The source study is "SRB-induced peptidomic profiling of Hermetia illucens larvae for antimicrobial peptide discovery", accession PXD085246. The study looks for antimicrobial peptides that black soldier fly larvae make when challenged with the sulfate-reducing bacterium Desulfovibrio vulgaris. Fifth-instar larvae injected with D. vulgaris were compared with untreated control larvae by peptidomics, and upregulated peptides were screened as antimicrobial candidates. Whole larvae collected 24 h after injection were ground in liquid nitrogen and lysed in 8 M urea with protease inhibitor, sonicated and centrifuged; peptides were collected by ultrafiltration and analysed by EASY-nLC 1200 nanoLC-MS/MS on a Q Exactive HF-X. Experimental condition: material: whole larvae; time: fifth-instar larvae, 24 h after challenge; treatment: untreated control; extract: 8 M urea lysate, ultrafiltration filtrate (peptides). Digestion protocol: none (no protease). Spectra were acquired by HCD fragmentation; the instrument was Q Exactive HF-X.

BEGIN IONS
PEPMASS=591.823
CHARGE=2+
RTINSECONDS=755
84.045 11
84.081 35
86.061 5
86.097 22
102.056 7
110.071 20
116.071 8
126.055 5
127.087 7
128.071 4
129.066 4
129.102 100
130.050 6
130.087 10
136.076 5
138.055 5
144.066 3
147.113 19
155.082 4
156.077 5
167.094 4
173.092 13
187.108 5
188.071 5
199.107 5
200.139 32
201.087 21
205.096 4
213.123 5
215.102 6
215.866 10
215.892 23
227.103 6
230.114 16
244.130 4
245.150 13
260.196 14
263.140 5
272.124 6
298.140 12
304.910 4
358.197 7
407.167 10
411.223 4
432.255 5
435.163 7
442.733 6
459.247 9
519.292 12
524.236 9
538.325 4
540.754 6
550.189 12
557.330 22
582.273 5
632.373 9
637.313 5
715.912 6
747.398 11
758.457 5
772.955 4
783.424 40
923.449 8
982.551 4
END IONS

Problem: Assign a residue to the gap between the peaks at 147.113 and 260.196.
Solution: The distance between the peaks is 113.083, which fits the residue mass of leucine or isoleucine (L/I), 113.084.

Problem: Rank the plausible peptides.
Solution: AEAKPEPAEIK (confidence 99%)

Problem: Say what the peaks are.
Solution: {"84.045": "imm E-H2O", "84.081": "imm K-NH3", "86.097": "imm L/I", "102.056": "imm E", "129.102": "y(1)-H2O", "130.087": "y(1)-NH3", "147.113": "y(1)", "173.092": "a(2)", "201.087": "b(2)", "244.130": "a(3)", "260.196": "y(2)", "272.124": "b(3)", "298.140": "int(EPA)", "411.223": "int(PAEI)", "524.236": "int(PEPAE)", "557.330": "y(5)", "783.424": "y(7)", "923.449": "b(9)", "982.551": "y(9)"}

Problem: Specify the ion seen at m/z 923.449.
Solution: m/z 923.449 is labelled b(9), which refers to the first 9 residues (AEAKPEPAE), charge 1+.

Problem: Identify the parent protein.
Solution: Uncharacterized protein (HERILL_LOCUS12798, A0A7R8YZB4), residues 236 to 246.